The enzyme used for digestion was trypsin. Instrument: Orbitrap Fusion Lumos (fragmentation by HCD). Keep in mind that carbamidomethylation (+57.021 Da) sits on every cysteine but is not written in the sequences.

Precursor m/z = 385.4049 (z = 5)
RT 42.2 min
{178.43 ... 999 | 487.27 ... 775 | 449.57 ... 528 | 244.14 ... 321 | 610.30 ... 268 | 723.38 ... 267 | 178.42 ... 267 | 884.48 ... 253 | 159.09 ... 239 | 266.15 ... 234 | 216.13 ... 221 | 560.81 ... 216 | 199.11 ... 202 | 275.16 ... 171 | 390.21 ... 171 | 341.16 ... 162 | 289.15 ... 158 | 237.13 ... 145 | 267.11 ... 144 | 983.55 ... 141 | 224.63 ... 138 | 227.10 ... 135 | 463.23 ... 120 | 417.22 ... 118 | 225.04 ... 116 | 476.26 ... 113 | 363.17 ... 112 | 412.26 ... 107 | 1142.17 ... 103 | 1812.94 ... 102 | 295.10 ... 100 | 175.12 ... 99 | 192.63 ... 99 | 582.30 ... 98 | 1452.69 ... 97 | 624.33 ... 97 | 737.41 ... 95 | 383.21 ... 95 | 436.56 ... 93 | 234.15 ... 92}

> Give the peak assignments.
487.27	y4
449.57	y11+++
244.14	y4++
610.30	int(PEHVF)
723.38	int(PEHVFI)
884.48	y7
159.09	immonium W
216.13	b2
560.81	y9++
199.11	b2-NH3
390.21	y3
341.16	int(PGW)
289.15	b5++
237.13	int(HV)
267.11	int(EH)
983.55	y8
227.10	int(PE)
463.23	int(PEHV)
417.22	y10+++
476.26	b4
363.17	b3
412.26	b4-CH4SO
624.33	y5
737.41	y6

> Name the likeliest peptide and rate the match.
SKM(ox)LTPEHVFIHPGWK [secure]

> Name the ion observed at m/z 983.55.
At m/z 983.55 the ion is y8, which denotes the last 8 residues (VFIHPGWK), charge 1+.

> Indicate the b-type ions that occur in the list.
b2, b3, b4 and b5.

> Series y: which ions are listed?
y3, y4, y5, y6, y7, y8, y9, y10 and y11.

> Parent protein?
Complement C1s subcomponent (C1S, P09871), residues 500 to 515.